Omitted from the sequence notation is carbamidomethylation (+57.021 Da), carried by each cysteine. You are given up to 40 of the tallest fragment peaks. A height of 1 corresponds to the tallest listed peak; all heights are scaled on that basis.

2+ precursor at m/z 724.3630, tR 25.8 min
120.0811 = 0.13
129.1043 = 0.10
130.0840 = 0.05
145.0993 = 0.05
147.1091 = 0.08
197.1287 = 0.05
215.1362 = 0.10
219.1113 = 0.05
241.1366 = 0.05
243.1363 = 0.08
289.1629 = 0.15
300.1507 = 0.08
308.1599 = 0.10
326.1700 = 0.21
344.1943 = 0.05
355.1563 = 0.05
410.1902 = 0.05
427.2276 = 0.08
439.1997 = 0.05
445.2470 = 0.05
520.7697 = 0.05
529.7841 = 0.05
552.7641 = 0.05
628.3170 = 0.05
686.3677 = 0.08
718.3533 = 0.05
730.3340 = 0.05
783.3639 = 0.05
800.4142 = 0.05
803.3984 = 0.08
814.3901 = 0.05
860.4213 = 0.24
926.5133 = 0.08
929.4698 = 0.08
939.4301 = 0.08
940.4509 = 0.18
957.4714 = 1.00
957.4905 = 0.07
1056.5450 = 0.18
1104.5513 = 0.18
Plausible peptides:
  ELTFPGSAQEVNR (high)
PTMs: none; Molecular formula: C62H98N18O22; Error: +0.8 ppm; Share of listed intensity explained: 55%; Organism: Cicer arietinum; Measured neutral mass: 1446.711 Da; Order not fixed by the main ion series: E1-L2, G6-A8, Q9-V11, N12-R13
Identified fragments: Imm-F = 120.0811; a(2) = 215.1362; b(2) = 243.1363; y(2) = 289.1629; b(3)-H2O = 326.1700; y(5)-NH3 = 628.3170; b(8) = 803.3984; y(8) = 860.4213; y(9)-NH3 = 940.4509; y(9) = 957.4714; y(10) = 1104.5513

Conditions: The origin of the sample is Cicer arietinum. Phenol extraction with methanolic ammonium acetate precipitation, TFE-based in-solution trypsin digestion, TiO2 phosphopeptide enrichment; LC-MS/MS on TripleTOF 6600. Sample conditions: material: seed; extract: TiO2 phosphopeptide enrichment. The enzyme used for digestion was trypsin. The spectra were recorded on TripleTOF 6600.